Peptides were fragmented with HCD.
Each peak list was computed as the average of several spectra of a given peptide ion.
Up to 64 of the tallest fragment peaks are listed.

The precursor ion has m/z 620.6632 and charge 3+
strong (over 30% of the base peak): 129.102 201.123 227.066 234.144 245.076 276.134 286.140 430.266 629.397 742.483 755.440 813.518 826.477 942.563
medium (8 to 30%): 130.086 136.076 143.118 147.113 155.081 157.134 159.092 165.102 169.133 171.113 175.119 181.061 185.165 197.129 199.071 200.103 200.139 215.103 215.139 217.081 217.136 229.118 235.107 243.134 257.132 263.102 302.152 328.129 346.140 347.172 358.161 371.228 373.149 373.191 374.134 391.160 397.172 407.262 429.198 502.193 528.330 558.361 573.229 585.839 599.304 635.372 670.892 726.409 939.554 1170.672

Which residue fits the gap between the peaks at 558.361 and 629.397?
Observed 71.036, residue mass 71.037, matched to alanine (A).

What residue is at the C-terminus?
It is lysine (K).

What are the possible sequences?
EDFQAVDIEAIAKPVSK, probability 99%

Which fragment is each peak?
147.113 → y1
234.144 → y2
430.266 → y4
558.361 → y5
629.397 → y6
742.483 → y7
813.518 → y8
407.262 → y8^2
942.563 → y9
528.330 → y10^2
1170.672 → y11
585.839 → y11^2
635.372 → y12^2
670.892 → y13^2
245.076 → b2
129.102 → y1-18
130.086 → y1-17
726.409 → y14-17^2
227.066 → b2-18
374.134 → b3-18
502.193 → b4-18
573.229 → b5-18
217.081 → a2
143.118 → internal-AV-28
169.133 → internal-PV-28
171.113 → internal-AV
197.129 → internal-PV
200.103 → internal-QA
200.139 → internal-AK
201.123 → internal-DI-28
215.103 → internal-VD
215.139 → internal-IE-28
229.118 → internal-DI
235.107 → internal-DF-28
243.134 → internal-IE
263.102 → internal-DF
276.134 → internal-FQ
286.140 → internal-AVD
347.172 → internal-FQA
358.161 → internal-DIE
391.160 → internal-DFQ
429.198 → internal-DIEA

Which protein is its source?
Glyoxylate carboligase (gcl, P0AEP7), residues 112 to 128.

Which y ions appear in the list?
y1, y2, y4, y5, y6, y7, y8, y9, y10, y11, y12 and y13.

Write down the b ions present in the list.
b2.

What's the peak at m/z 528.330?
That's y10^2 at m/z 528.330, in other words the last 10 residues (IEAIAKPVSK), charge 2+.